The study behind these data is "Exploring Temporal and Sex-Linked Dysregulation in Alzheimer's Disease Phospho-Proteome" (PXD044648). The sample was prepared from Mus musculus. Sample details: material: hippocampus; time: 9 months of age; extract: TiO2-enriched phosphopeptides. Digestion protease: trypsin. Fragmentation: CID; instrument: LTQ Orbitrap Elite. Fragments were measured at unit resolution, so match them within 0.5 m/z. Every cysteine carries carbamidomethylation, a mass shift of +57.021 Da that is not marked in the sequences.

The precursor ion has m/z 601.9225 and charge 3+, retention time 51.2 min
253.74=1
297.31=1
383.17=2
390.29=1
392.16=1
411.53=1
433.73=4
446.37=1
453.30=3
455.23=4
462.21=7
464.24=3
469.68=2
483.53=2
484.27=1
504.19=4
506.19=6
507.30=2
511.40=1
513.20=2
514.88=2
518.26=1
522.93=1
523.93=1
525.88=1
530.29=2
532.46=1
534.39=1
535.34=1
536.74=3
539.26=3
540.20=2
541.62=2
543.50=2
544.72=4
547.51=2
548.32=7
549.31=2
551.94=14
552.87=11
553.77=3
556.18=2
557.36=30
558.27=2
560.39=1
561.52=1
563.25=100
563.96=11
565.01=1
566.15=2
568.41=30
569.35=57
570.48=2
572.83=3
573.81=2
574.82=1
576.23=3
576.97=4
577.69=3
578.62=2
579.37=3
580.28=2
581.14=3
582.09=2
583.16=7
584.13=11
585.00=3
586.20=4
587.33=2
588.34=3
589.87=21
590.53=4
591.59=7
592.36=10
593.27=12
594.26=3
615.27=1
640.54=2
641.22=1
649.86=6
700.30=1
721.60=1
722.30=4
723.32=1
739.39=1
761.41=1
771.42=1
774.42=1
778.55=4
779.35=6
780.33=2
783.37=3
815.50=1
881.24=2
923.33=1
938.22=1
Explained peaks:
m/z 569.35: precursor-H3PO4(3+)
m/z 557.36: b12-H3PO4(2+)
m/z 593.27: y5
m/z 462.21: y9(2+)
m/z 583.16: b6-H3PO4
m/z 506.19: y4
m/z 779.35: y7
m/z 722.30: y6
m/z 433.73: y8(2+)
m/z 464.24: b10-H3PO4(2+)
m/z 783.37: b8-H3PO4
m/z 881.24: b8
m/z 780.33: y7 13C
m/z 507.30: y4 13C
m/z 723.32: y6 13C
Best hit: T[+79.9663]HSTSSSIGSGESPFSR
Match confidence: low
Other possibilities: THS[+79.9663]TSSSIGSGESPFSR - very low; THSTSSS[+79.9663]IGSGESPFSR - very low; THSTSS[+79.9663]SIGSGESPFSR - very low
Localization is not certain.
Source protein: Protein NDRG3 (Ndrg3, Q9QYF9)
Location: 329-345
Organism: Mus musculus
Observed mass: 1802.746 Da